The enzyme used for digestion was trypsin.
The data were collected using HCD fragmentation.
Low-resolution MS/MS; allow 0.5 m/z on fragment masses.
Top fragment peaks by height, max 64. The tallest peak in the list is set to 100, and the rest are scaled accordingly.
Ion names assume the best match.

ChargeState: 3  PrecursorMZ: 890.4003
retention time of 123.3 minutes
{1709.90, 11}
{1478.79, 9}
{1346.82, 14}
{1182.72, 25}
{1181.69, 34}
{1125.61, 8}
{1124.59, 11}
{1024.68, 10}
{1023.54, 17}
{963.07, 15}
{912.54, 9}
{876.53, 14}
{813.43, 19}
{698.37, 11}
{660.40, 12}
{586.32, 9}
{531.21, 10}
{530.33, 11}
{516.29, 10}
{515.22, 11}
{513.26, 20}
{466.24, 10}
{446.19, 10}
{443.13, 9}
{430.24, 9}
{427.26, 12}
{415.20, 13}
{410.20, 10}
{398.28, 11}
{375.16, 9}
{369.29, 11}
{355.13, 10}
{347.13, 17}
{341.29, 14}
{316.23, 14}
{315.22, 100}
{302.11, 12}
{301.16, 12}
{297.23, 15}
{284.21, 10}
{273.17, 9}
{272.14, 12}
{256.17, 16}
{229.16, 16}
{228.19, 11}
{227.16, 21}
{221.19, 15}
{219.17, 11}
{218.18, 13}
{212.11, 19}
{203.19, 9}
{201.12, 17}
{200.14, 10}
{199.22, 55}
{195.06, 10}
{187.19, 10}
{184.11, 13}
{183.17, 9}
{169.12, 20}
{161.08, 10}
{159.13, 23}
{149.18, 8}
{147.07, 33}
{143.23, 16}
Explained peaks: [(147.07, "y1 +K"), (218.18, "y2 +A"), (315.22, "y3 +P"), (430.24, "y4 +D"), (660.40, "y6 +TE"), (876.53, "y8 +TD"), (1023.54, "y9 +F"), (1124.59, "y10 +T"), (1181.69, "y11 +G"), (284.21, "b2 +(cam)-LL"), (398.28, "b3 +N"), (698.37, "b5 +NW"), (813.43, "b6 +D"), (912.54, "b7 +V"), (201.12, "y2-NH3"), (297.23, "y3-H2O"), (143.23, "a1"), (256.17, "a2"), (159.13, "immonium W"), (1024.68, "y9 isotope"), (1182.72, "y11 isotope")]
Proposed peptides:
  (cam)-LLNNWDVC(cam)ADMVGTFTDTEDPAK [75%]